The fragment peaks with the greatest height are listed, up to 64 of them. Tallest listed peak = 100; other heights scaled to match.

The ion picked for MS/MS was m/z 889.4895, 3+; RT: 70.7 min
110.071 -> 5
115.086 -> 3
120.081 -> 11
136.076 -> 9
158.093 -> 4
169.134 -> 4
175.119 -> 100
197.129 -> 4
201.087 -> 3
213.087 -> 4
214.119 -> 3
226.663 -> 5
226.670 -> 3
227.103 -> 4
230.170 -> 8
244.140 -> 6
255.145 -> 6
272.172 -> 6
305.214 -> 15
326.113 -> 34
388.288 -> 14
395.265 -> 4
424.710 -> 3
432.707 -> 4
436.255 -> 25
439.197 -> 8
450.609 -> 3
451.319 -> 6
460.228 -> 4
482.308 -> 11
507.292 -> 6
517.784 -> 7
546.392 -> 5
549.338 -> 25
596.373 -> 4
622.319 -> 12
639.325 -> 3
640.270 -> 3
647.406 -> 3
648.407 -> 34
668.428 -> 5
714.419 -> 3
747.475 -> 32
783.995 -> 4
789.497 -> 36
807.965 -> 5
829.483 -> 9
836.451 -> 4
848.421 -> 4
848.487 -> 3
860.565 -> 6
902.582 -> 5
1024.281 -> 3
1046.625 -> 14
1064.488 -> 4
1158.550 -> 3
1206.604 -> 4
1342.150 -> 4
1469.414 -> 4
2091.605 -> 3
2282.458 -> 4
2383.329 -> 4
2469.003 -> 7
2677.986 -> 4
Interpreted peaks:
  175.12 y1
  326.11 y2
  439.20 y3
  517.78 y5++
  436.26 b1
  549.34 b2
  648.41 b3
  747.48 b4
  860.57 b5
  1046.63 b7
  158.09 y1-NH3
  546.39 internal K[TMTpro]I
  596.37 internal YK[TMTpro]
  136.08 immonium Y
  305.21 cleaved tag
Sequences that fit:
  [TMTpro]-MIVVLGEIGGTEEYK[TMTpro]IC[Trioxidation]R (confidence 90%)
Calculated monoisotopic mass: 2665.4316 Da | Precursor error: +5.6 ppm | Matched intensity: 53% | Cleavages seen: 10 of 17 | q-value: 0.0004 | From protein: ATP-citrate synthase (ACLY, P53396) | Position in protein: 712-729 | Observed mass: 2665.447 Da

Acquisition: Sample source (organism): Homo sapiens. Conditions of this sample: strain: LNCaP; material: nuclear lysate. Enzyme: trypsin. Data were collected with HCD fragmentation on Orbitrap Exploris 480.